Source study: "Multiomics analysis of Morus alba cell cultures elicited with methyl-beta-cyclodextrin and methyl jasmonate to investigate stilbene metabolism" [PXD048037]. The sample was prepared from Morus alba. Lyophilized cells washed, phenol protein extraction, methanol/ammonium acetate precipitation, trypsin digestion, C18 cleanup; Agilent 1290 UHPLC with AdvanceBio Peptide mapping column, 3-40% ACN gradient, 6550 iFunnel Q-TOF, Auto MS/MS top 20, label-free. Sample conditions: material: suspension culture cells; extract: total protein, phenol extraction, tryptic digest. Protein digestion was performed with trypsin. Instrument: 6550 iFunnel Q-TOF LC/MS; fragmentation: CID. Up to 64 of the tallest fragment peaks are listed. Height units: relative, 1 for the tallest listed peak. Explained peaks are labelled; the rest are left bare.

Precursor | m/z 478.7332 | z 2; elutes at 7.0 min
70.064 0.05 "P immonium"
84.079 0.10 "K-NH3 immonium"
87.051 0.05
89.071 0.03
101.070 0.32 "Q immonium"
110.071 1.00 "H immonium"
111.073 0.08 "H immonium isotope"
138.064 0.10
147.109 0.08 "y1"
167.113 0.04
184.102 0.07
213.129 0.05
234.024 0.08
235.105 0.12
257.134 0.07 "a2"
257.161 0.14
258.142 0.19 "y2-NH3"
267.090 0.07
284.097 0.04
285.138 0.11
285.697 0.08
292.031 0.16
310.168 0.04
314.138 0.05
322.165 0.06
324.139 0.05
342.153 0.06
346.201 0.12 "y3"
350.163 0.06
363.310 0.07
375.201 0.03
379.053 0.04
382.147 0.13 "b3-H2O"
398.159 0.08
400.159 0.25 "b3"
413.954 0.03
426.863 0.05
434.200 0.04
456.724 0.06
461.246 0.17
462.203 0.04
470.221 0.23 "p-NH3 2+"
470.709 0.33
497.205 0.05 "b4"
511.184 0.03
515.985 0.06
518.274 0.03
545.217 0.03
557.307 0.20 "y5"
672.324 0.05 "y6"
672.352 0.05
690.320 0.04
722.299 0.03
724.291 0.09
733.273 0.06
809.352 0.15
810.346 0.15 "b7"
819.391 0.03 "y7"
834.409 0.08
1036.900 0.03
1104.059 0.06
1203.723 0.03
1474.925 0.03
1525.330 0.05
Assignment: HFDPNAQK
How sure: firm, 99%
Elemental formula: C42H61N13O13 | Monoisotopic mass: 955.4512 Da | Backbone bonds with an ion: 6 of 7 | Observed mass: 955.452 Da | Specificity: one end was not made by the enzyme | Residues the ladder does not order: A6-Q7